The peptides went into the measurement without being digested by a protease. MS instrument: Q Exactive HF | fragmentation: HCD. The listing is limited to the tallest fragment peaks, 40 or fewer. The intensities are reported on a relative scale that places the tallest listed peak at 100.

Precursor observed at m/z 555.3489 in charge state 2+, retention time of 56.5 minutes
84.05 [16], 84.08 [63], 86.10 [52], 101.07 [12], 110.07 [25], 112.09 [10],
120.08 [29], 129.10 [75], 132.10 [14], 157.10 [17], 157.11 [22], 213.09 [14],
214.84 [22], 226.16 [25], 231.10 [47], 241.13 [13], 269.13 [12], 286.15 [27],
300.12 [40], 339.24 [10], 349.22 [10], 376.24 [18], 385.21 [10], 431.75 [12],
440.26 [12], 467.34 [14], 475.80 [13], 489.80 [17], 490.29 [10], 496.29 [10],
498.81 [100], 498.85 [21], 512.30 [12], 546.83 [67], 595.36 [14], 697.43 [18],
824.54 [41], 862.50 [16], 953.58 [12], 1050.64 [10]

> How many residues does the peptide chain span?
Peptide length = 9 residues.

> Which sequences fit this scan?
{"REPLVRQVL": "99%"}

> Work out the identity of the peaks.
84.05 immonium E-H2O
86.10 immonium L/I
101.07 immonium Q
112.09 immonium R-NH3
132.10 y1
269.13 b2-NH3
286.15 b2
376.24 b6++
431.75 b7-NH3++
440.26 b7++
489.80 b8++
490.29 b8++ isotope
496.29 b4
546.83 precursor-NH3++
595.36 b5
824.54 y7
862.50 b7-NH3
953.58 y8

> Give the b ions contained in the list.
b2, b4, b5, b6, b7 and b8.

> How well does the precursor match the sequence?
Calculated m/z 555.3431 implies an error of +10.4 ppm.